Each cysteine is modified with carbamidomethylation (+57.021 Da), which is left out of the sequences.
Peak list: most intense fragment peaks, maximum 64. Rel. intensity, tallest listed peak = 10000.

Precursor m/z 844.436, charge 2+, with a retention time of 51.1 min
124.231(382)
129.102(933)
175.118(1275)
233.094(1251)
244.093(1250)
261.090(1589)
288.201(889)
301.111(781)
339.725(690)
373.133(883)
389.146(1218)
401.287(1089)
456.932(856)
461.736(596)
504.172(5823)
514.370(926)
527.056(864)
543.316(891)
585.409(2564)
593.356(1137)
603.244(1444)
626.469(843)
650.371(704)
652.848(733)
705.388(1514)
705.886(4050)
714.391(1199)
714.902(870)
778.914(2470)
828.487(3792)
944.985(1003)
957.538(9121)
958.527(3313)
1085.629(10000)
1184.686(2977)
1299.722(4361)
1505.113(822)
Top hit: MEQDVKENEALLLR [0.99]
Modified residues: none; Calculated mass: 1686.8611 Da; Backbone bonds with an ion: 12 of 13; Protein's organism: Homo sapiens; Precursor neutral mass: 1686.857 Da; Residues the ladder does not order: N8-E9
What each peak is: 175.118: y(1); 233.094: a(2); 244.093: QD internal; 261.090: b(2); 288.201: y(2); 373.133: EQD internal; 389.146: b(3); 401.287: y(3); 504.172: b(4); 514.370: y(4); 543.316: y(9) 2+; 585.409: y(5); 603.244: b(5); 650.371: y(11) 2+; 705.388: y(12)-H2O 2+; 705.886: y(12)-NH3 2+; 714.391: y(12) 2+; 778.914: y(13) 2+; 828.487: y(7); 957.538: y(8); 1085.629: y(9); 1184.686: y(10); 1299.722: y(11)

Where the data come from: Sampled organism(s): Homo sapiens. Fragmentation was carried out by HCD.